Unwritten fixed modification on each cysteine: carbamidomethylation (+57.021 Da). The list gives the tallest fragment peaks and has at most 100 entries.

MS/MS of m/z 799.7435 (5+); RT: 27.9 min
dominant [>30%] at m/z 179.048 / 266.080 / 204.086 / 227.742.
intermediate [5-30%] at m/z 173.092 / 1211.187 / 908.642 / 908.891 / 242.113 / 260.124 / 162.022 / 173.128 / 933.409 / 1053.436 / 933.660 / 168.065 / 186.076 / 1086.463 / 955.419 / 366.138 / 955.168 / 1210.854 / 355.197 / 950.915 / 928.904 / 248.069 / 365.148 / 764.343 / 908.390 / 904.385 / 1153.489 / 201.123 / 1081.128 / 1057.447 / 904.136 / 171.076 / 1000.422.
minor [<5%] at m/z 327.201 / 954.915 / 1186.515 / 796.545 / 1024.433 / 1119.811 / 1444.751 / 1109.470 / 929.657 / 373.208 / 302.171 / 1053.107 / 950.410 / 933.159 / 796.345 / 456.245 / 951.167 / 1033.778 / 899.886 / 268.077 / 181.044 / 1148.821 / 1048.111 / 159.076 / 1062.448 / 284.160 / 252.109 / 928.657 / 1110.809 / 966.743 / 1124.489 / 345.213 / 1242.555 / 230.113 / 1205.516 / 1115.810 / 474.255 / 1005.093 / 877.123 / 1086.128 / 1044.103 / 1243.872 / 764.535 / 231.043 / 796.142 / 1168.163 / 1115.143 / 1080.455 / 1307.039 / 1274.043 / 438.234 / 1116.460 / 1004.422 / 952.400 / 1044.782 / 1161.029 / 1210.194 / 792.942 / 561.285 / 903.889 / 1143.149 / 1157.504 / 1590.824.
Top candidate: TASLTSASSVDGSRPQPCTHSDSSEGMGQVNHTMEVSC
Estimated probability: 0.60
Runners-up: something else (prob. 0.40)
Measured neutral mass: 3993.681 Da
Interpreted peaks: 173.092: b2, 179.048: y1, 242.113: b3-H2O, 248.069: y2-H2O, 260.124: b3, 266.080: y2, 284.160: int. SLT-H2O, 302.171: int. SLT, 345.213: a4, 355.197: b4-H2O, 365.148: y3, 373.208: b4, 456.245: b5-H2O, 474.255: b5, 561.285: b6, 796.142: precursor-H2O⁵⁺, 796.345: precursor-H2O⁵⁺ M+1, 796.545: precursor-H2O⁵⁺ M+2, 1044.782: b31³⁺, 1210.854: b35³⁺, 1211.187: b35³⁺ M+1, 1243.872: b36³⁺

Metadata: The protease used was trypsin. Fragmentation method: HCD.